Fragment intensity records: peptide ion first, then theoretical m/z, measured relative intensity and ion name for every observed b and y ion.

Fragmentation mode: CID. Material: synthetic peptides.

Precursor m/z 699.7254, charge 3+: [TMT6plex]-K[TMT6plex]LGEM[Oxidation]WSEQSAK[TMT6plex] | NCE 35
376.276[40] <y1>
443.792[60] <b4^2>
447.313[60] <y2>
517.309[40] <b5^2>
534.345[100] <y3>
610.349[40] <b6^2>
653.865[60] <b7^2>
662.403[80] <y4>
718.386[60] <b8^2>
782.416[60] <b9^2>
791.446[40] <y5>
825.932[40] <b10^2>
861.450[20] <b11^2>
878.478[60] <y6>
1064.557[20] <y7>

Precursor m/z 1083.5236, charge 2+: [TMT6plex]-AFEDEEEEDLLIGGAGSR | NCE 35
390.210[2] <y4>
447.231[5] <y5>
448.276[11] <b2>
504.252[18] <y6>
577.318[19] <b3>
617.337[13] <y7>
692.345[82] <b4>
730.421[13] <y8>
821.388[19] <b5>
843.505[100] <y9>
950.430[22] <b6>
958.532[18] <y10>
1087.574[4] <y11>
1208.516[16] <b8>
1216.617[14] <y12>
1323.543[83] <b9>
1345.659[17] <y13>
1436.627[20] <b10>
1474.702[53] <y14>
1549.711[25] <b11>
1589.729[19] <y15>
1662.795[20] <b12>
1718.771[11] <y16>
1719.816[9] <b13>
1847.875[3] <b15>
1865.840[11] <y17>
1991.928[4] <b17>

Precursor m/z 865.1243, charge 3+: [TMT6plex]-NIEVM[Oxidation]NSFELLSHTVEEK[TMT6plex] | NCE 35
344.213[11] <b1>
376.276[39] <y1>
457.297[11] <b2>
486.272[11] <y6^2>
505.318[33] <y2>
529.788[11] <y7^2>
586.340[28] <b3>
634.361[44] <y3>
642.872[17] <y9^2>
685.408[33] <b4>
707.393[6] <y10^2>
733.429[78] <y4>
780.927[11] <y11^2>
824.443[17] <y12^2>
832.444[100] <b5>
834.477[94] <y5>
930.972[50] <b14^2>
946.487[17] <b6>
971.536[61] <y6>
980.506[11] <b15^2>
1004.517[6] <y15^2>
1033.519[17] <b7>
1045.027[33] <b16^2>
1058.568[56] <y7>
1069.038[17] <y16^2>
1109.549[22] <b17^2>
1125.580[11] <y17^2>
1171.652[22] <y8>
1180.587[11] <b8>
1309.630[22] <b9>
1422.714[11] <b10>
1535.798[11] <b11>
1622.830[17] <b12>

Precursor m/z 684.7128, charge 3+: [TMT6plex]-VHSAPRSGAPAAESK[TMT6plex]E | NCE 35
312.687[1] <b4^2>
329.239[16] <b1>
439.264[8] <b6^2>
466.298[8] <b2>
480.764[10] <y7^2>
482.780[3] <b7^2>
505.318[5] <y2>
511.291[2] <b8^2>
544.793[1] <y9^2>
546.809[10] <b9^2>
553.330[7] <b3>
588.309[6] <y10^2>
592.350[19] <y3>
595.336[6] <b10^2>
624.367[15] <b4>
630.854[10] <b11^2>
666.373[14] <b12^2>
714.886[12] <y12^2>
721.393[9] <y4>
730.894[19] <b13^2>
750.404[10] <y13^2>
774.410[5] <b14^2>
792.430[12] <y5>
793.920[20] <y14^2>
862.450[100] <y15^2>
863.467[48] <y6>
877.521[1] <b6>
960.520[17] <y7>
964.553[2] <b7>
1031.557[2] <y8>
1088.578[2] <y9>
1092.611[2] <b9>
1175.611[5] <y10>

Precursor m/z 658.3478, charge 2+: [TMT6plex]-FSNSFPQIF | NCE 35
279.170[4] <y2>
504.282[69] <y4>
578.314[2] <b3>
812.414[100] <b5>
1037.525[24] <b7>

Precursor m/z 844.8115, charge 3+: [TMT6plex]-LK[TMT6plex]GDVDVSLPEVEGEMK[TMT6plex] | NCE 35
254.162[1] <y2^2>
343.254[6] <b1>
350.760[2] <b2^2>
376.276[18] <y1>
411.715[2] <y5^2>
436.784[16] <b4^2>
486.318[3] <b5^2>
507.316[18] <y2>
543.832[50] <b6^2>
574.297[36] <y8^2>
593.366[18] <b7^2>
630.839[4] <y9^2>
636.359[46] <y3>
674.355[3] <y10^2>
693.380[100] <y4>
700.512[5] <b2>
723.889[2] <y11^2>
741.950[9] <b10^2>
757.534[8] <b3>
781.403[3] <y12^2>
806.472[30] <b11^2>
822.423[52] <y5>
830.937[8] <y13^2>
856.006[9] <b12^2>
872.561[4] <b4>
888.450[2] <y14^2>
916.961[2] <y15^2>
920.527[34] <b13^2>
921.491[18] <y6>
949.038[5] <b14^2>
971.629[5] <b5>
1013.559[12] <b15^2>
1050.534[4] <y7>
1079.079[15] <b16^2>
1086.656[6] <b6>
1095.590[2] <y16^2>
1147.587[65] <y8>
1185.724[6] <b7>
1260.671[5] <y9>
1272.756[8] <b8>
1347.703[8] <y10>
1385.840[18] <b9>
1446.771[5] <y11>
1660.866[3] <y13>

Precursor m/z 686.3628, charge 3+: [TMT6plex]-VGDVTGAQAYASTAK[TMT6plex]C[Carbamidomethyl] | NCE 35
329.239[5] <b1>
386.260[2] <b2>
501.287[22] <b3>
515.265[29] <y7^2>
536.306[90] <y2>
550.784[5] <y8^2>
600.355[20] <b4>
607.344[41] <y3>
614.813[51] <y9^2>
650.332[100] <y10^2>
701.403[7] <b5>
708.391[27] <y4>
729.366[12] <y12^2>
758.425[7] <b6>
778.901[39] <y13^2>
795.423[29] <y5>
829.462[5] <b7>
836.414[5] <y14^2>
864.925[10] <y15^2>
866.460[15] <y6>
940.020[59] <b15^2>
957.520[7] <b8>
1028.557[15] <b9>
1029.524[10] <y7>
1191.621[5] <b10>

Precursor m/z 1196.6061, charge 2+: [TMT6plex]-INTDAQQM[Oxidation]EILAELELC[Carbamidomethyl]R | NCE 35
343.254[4] <b1>
448.234[14] <y3>
457.297[7] <b2>
558.345[6] <b3>
558.808[2] <y9^2>
577.276[9] <y4>
673.372[100] <b4>
690.360[30] <y5>
744.409[15] <b5>
819.403[20] <y6>
872.468[22] <b6>
890.440[36] <y7>
968.461[2] <y16^2>
1000.526[23] <b7>
1003.524[34] <y8>
1116.608[26] <y9>
1147.562[17] <b8>
1245.651[12] <y10>
1276.604[12] <b9>
1389.688[15] <b10>
1392.686[4] <y11>
1502.772[16] <b11>
1520.745[6] <y12>
1573.809[8] <b12>
1648.803[5] <y13>
1702.852[13] <b13>
1719.840[38] <y14>
1815.936[3] <b14>
1834.867[4] <y15>
1935.915[3] <y16>
1944.979[5] <b15>

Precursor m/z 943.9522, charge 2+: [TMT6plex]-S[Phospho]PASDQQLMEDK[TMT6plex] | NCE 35
376.276[22] <y1>
397.169[11] <b1>
491.303[3] <y2>
565.258[3] <b3>
618.311[1] <y8^2>
620.345[11] <y3>
661.827[1] <y9^2>
745.872[3] <y11^2>
751.386[5] <y4>
767.317[9] <b5>
864.470[8] <y5>
895.376[100] <b6>
992.528[2] <y6>
1023.435[2] <b7>
1120.587[13] <y7>
1136.519[2] <b8>
1235.614[5] <y8>
1267.559[1] <b9>
1322.646[4] <y9>
1396.602[2] <b10>
1490.736[21] <y11>
1511.629[6] <b11>

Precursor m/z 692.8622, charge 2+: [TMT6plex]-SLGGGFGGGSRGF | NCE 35
223.108[4] <y2>
317.202[56] <b1>
379.209[4] <y3>
430.286[37] <b2>
449.712[4] <y10^2>
466.241[4] <y4>
487.308[26] <b3>
523.262[5] <y5>
544.329[21] <b4>
580.284[18] <y6>
581.812[100] <b11^2>
601.351[56] <b5>
610.323[32] <b12^2>
637.305[26] <y7>
748.419[58] <b6>
784.374[12] <y8>
805.441[44] <b7>
841.395[18] <y9>
862.462[35] <b8>
898.417[30] <y10>
919.484[35] <b9>
955.438[100] <y11>
1006.516[32] <b10>
1068.522[60] <y12>

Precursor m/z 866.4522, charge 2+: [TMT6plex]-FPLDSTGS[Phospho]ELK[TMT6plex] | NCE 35
376.276[66] <y1>
377.239[45] <b1>
421.715[2] <y5^2>
472.239[3] <y6^2>
474.291[4] <b2>
489.360[19] <y2>
515.755[6] <y7^2>
573.268[5] <y8^2>
587.375[10] <b3>
618.402[22] <y3>
629.810[8] <y9^2>
702.402[100] <b4>
785.401[25] <y4>
789.434[51] <b5>
842.422[20] <y5>
890.482[6] <b6>
943.470[4] <y6>
947.504[7] <b7>
1030.502[39] <y7>
1114.502[3] <b8>
1145.529[16] <y8>
1243.545[6] <b9>
1258.613[22] <y9>
1355.666[37] <y10>
1356.629[30] <b10>

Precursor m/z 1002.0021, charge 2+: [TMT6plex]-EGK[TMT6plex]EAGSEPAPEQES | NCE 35
359.213[2] <b1>
363.151[2] <y3>
416.234[2] <b2>
492.194[2] <y4>
559.316[4] <b7^2>
589.246[40] <y5>
623.838[23] <b8^2>
660.284[6] <y6>
672.364[17] <b9^2>
707.883[52] <b10^2>
756.409[10] <b11^2>
757.336[44] <y7>
773.492[14] <b3>
820.930[46] <b12^2>
822.899[7] <y14^2>
884.960[60] <b13^2>
886.379[21] <y8>
902.535[27] <b4>
949.481[100] <b14^2>
973.411[23] <y9>
1030.432[10] <y10>
1101.469[2] <y11>
1117.625[18] <b7>
1230.512[3] <y12>
1246.668[82] <b8>
1343.721[4] <b9>
1414.758[70] <b10>
1640.853[3] <b12>
1644.791[6] <y14>

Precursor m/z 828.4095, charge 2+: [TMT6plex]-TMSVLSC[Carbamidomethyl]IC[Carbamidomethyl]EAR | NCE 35
246.156[21] <y2>
331.218[33] <b1>
375.199[3] <y3>
462.258[34] <b2>
535.229[14] <y4>
549.290[62] <b3>
648.313[92] <y5>
761.443[77] <b5>
808.344[31] <y6>
848.475[26] <b6>
895.376[72] <y7>
1008.460[100] <y8>
1107.529[34] <y9>
1121.590[33] <b8>
1194.561[57] <y10>
1281.620[10] <b9>
1325.601[44] <y11>
1410.663[34] <b10>
1481.700[15] <b11>

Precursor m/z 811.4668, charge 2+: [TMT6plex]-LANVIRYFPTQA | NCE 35
319.161[3] <y3>
343.254[30] <b1>
414.291[12] <b2>
416.214[18] <y4>
441.727[7] <y7^2>
448.798[9] <b6^2>
498.269[1] <y8^2>
528.334[16] <b3>
530.329[9] <b7^2>
563.282[7] <y5>
603.863[27] <b8^2>
604.825[3] <y10^2>
627.403[31] <b4>
640.343[7] <y11^2>
652.390[19] <b9^2>
702.914[30] <b10^2>
726.346[6] <y6>
740.487[24] <b5>
766.943[100] <b11^2>
882.447[18] <y7>
896.588[10] <b6>
995.531[24] <y8>
1059.651[9] <b7>
1094.599[9] <y9>
1206.720[49] <b8>
1208.642[28] <y10>
1279.679[52] <y11>
1404.820[6] <b10>